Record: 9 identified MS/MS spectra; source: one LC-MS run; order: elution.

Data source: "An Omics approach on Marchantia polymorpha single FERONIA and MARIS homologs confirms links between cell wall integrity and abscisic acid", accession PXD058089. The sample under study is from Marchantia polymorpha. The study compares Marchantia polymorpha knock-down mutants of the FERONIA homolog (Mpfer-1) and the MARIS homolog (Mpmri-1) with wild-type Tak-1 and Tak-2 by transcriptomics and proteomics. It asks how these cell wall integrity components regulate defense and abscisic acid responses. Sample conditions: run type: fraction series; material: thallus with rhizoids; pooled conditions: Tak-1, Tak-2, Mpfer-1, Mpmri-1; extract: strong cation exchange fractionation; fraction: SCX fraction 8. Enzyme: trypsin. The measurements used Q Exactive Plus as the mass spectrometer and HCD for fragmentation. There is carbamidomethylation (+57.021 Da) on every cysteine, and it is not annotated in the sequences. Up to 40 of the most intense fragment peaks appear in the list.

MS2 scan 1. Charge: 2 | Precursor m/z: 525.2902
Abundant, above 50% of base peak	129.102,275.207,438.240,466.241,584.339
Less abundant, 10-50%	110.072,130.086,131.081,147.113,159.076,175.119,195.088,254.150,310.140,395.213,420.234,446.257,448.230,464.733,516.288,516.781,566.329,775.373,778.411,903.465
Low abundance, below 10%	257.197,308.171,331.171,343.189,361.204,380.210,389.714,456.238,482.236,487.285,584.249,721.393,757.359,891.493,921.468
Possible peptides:
1) GTLGHPPDKK, 99%
Modified residues: none
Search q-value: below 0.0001
Organism: Marchantia polymorpha
Measured neutral mass: 1048.566 Da
Ions assigned:
m/z 147.11: y1
m/z 275.21: y2
m/z 487.29: y4
m/z 584.34: y5
m/z 721.39: y6
m/z 361.20: y6 2+
m/z 778.41: y7
m/z 389.71: y7 2+
m/z 891.49: y8
m/z 446.26: y8 2+
m/z 159.08: b2
m/z 466.24: b5
m/z 775.37: b8
m/z 903.47: b9
m/z 129.10: y1-H2O
m/z 130.09: y1-NH3
m/z 257.20: y2-H2O
m/z 566.33: y5-H2O
m/z 254.15: b3-H2O
m/z 448.23: b5-H2O
m/z 757.36: b8-H2O
m/z 131.08: a2
m/z 516.29: precursor-H2O 2+
m/z 516.78: precursor-NH3 2+
m/z 195.09: int. GH
m/z 308.17: int. LGH
m/z 310.14: int. PPD
m/z 110.07: immonium H

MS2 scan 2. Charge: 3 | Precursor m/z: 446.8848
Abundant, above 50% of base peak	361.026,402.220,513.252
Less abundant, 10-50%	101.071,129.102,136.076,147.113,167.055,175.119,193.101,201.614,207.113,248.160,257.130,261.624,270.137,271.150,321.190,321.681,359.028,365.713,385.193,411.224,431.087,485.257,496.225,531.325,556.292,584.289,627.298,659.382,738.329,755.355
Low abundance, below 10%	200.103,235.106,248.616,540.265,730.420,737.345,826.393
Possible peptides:
1) RNNQAQSEYTK, 99%
Modified residues: none
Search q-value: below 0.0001
Organism: Marchantia polymorpha
Measured neutral mass: 1337.633 Da
Ions assigned:
m/z 147.11: y1
m/z 248.16: y2
m/z 411.22: y3
m/z 540.27: y4
m/z 627.30: y5
m/z 755.36: y6
m/z 826.39: y7
m/z 271.15: b2
m/z 385.19: b3
m/z 193.10: b3 2+
m/z 513.25: b4
m/z 257.13: b4 2+
m/z 584.29: b5
m/z 129.10: y1-H2O
m/z 737.35: y6-H2O
m/z 738.33: y6-NH3
m/z 496.23: b4-NH3
m/z 248.62: b4-NH3 2+
m/z 485.26: a4
m/z 556.29: a5
m/z 200.10: int. QA
m/z 101.07: immonium Q
m/z 136.08: immonium Y

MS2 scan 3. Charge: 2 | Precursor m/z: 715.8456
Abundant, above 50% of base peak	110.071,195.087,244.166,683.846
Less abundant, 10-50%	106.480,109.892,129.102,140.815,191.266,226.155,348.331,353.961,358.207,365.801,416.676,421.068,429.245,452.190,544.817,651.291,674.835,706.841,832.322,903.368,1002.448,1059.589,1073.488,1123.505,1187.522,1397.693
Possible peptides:
1) HGGAM(ox)AQYAVANPK, 90%
Modified residues: oxidation on M5
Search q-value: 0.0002
Measured neutral mass: 1429.677 Da
Ions assigned:
m/z 244.17: y2
m/z 358.21: y3
m/z 429.25: y4
m/z 195.09: b2
m/z 416.68: b8 2+
m/z 903.37: b9
m/z 452.19: b9 2+
m/z 1002.45: b10
m/z 1073.49: b11
m/z 1187.52: b12
m/z 129.10: y1-H2O
m/z 226.16: y2-H2O
m/z 683.85: precursor-CH4SO 2+
m/z 706.84: precursor-H2O 2+
m/z 110.07: immonium H

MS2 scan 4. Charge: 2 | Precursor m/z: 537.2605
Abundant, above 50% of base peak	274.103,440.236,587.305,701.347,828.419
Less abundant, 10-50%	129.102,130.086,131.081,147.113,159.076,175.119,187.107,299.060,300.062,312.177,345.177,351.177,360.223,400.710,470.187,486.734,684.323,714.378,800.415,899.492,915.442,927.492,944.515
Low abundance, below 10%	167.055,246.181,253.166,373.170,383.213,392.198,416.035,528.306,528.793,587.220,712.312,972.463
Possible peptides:
1) TGDVNFGAHR, 99%
Modified residues: none
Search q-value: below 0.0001
Organism: Marchantia polymorpha
Measured neutral mass: 1072.506 Da
Ions assigned:
m/z 175.12: y1
m/z 312.18: y2
m/z 383.21: y3
m/z 440.24: y4
m/z 587.31: y5
m/z 701.35: y6
m/z 351.18: y6 2+
m/z 800.42: y7
m/z 400.71: y7 2+
m/z 915.44: y8
m/z 972.46: y9
m/z 486.73: y9 2+
m/z 159.08: b2
m/z 274.10: b3
m/z 373.17: b4
m/z 684.32: y6-NH3
m/z 392.20: y7-NH3 2+
m/z 470.19: b5-NH3
m/z 131.08: a2
m/z 345.18: a4
Probable second peptide in the scan: LRSEIDNVK/2 at m/z 537.30, with y1 147.11, y2 246.18, y3 360.22, b6 714.38, b7 828.42, b8 927.49

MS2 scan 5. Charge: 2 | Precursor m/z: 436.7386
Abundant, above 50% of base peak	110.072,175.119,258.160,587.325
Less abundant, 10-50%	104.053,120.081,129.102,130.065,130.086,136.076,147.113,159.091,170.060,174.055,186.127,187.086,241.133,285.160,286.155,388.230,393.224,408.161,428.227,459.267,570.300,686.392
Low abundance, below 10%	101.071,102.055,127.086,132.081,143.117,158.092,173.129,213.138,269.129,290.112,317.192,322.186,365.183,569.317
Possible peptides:
1) WVQAAAAR, 99%
Modified residues: none
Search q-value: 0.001
Measured neutral mass: 871.463 Da
Ions assigned:
m/z 175.12: y1
m/z 317.19: y3
m/z 388.23: y4
m/z 459.27: y5
m/z 587.33: y6
m/z 686.39: y7
m/z 286.16: b2
m/z 158.09: y1-NH3
m/z 570.30: y6-NH3
m/z 258.16: a2
m/z 428.23: precursor-NH3 2+
m/z 101.07: immonium Q
m/z 159.09: immonium W

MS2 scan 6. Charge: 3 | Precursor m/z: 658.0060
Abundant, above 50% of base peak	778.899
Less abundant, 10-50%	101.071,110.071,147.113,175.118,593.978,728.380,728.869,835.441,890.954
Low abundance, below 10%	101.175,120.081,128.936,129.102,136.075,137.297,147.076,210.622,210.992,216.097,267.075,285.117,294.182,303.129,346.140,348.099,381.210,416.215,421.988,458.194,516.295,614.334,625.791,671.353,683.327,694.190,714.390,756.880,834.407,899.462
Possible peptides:
1) SSQITNNQTQRPTPIMR, 99%
Modified residues: none
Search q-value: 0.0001
Measured neutral mass: 1970.996 Da
Ions assigned:
m/z 175.12: y1
m/z 516.30: y4
m/z 714.39: y6
m/z 614.33: y10 2+
m/z 671.35: y11 2+
m/z 728.38: y12 2+
m/z 778.90: y13 2+
m/z 835.44: y14 2+
m/z 303.13: b3
m/z 416.22: b4
m/z 728.87: b13 2+
m/z 890.95: y15-NH3 2+
m/z 285.12: b3-H2O
m/z 147.08: a2
m/z 216.10: int. SQ
m/z 458.19: int. TNNQ
m/z 101.07: immonium Q

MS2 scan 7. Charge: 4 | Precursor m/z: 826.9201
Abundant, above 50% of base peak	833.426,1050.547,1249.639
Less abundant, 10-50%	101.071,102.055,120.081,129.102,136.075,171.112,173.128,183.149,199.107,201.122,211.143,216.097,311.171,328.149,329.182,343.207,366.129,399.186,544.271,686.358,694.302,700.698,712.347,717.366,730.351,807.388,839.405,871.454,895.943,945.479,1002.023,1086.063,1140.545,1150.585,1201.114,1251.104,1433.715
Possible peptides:
1) ISQYSDLPTEAPLVIEDHRPAIEWPNEGK, 99%
Modified residues: none
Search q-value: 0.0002
Measured neutral mass: 3303.651 Da
Ions assigned:
m/z 544.27: y5
m/z 730.35: y6
m/z 1433.72: y12
m/z 717.37: y12 2+
m/z 839.41: y14 2+
m/z 895.94: y15 2+
m/z 945.48: y16 2+
m/z 1002.02: y17 2+
m/z 1050.55: y18 2+
m/z 700.70: y18 3+
m/z 1086.06: y19 2+
m/z 1150.59: y20 2+
m/z 1201.11: y21 2+
m/z 1249.64: y22 2+
m/z 833.43: y22 3+
m/z 201.12: b2
m/z 329.18: b3
m/z 694.30: b6
m/z 807.39: b7
m/z 129.10: y1-H2O
m/z 712.35: y6-H2O
m/z 311.17: b3-H2O
m/z 173.13: a2
m/z 171.11: int. PT-CO
m/z 183.15: int. LP-CO
m/z 199.11: int. PT
m/z 211.14: int. LP
m/z 216.10: int. SQ
m/z 328.15: int. PTE
m/z 366.13: int. YSD
m/z 399.19: int. PTEA
m/z 101.07: immonium Q
m/z 102.06: immonium E
m/z 136.08: immonium Y

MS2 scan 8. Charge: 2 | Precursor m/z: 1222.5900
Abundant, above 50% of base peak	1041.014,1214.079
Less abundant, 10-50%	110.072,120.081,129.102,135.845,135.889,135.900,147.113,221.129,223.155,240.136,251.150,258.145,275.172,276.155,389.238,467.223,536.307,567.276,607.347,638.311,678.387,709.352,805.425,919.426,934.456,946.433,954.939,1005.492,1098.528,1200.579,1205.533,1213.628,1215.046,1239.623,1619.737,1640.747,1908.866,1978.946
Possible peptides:
1) TFDTNQNGVLDREEFAAFLEK, 99%
Modified residues: none
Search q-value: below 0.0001
Measured neutral mass: 2443.165 Da
Ions assigned:
m/z 147.11: y1
m/z 276.16: y2
m/z 389.24: y3
m/z 536.31: y4
m/z 607.35: y5
m/z 678.39: y6
m/z 1239.62: y10
m/z 1041.01: y18 2+
m/z 1098.53: y19 2+
m/z 1205.53: b11
m/z 1619.74: b14
m/z 919.43: b16 2+
m/z 1908.87: b17
m/z 954.94: b17 2+
m/z 129.10: y1-H2O
m/z 258.15: y2-H2O
m/z 946.43: b17-NH3 2+
m/z 221.13: a2
m/z 1214.08: precursor-NH3 2+
m/z 120.08: immonium F

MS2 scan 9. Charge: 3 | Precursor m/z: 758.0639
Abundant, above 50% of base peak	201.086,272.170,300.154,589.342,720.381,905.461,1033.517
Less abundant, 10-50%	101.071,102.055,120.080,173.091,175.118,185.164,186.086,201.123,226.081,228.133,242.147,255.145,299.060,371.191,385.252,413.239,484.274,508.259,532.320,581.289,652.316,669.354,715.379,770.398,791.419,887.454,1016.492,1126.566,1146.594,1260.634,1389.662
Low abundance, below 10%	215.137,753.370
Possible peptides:
1) AEVIANATLENIQNAMGFLPR, 99%
Modified residues: none
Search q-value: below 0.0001
Organism: Marchantia polymorpha
Measured neutral mass: 2271.170 Da
Ions assigned:
m/z 175.12: y1
m/z 272.17: y2
m/z 385.25: y3
m/z 532.32: y4
m/z 589.34: y5
m/z 720.38: y6
m/z 791.42: y7
m/z 905.46: y8
m/z 1033.52: y9
m/z 1146.59: y10
m/z 1260.63: y11
m/z 201.09: b2
m/z 300.15: b3
m/z 413.24: b4
m/z 484.27: b5
m/z 669.35: b7
m/z 770.40: b8
m/z 1126.57: b11
m/z 255.15: y2-NH3
m/z 1016.49: y9-NH3
m/z 581.29: b6-NH3
m/z 753.37: b8-NH3
m/z 173.09: a2
m/z 186.09: int. AN
m/z 215.14: int. TL
m/z 228.13: int. NI
m/z 242.15: int. IQ
m/z 101.07: immonium Q
m/z 102.06: immonium E
m/z 120.08: immonium F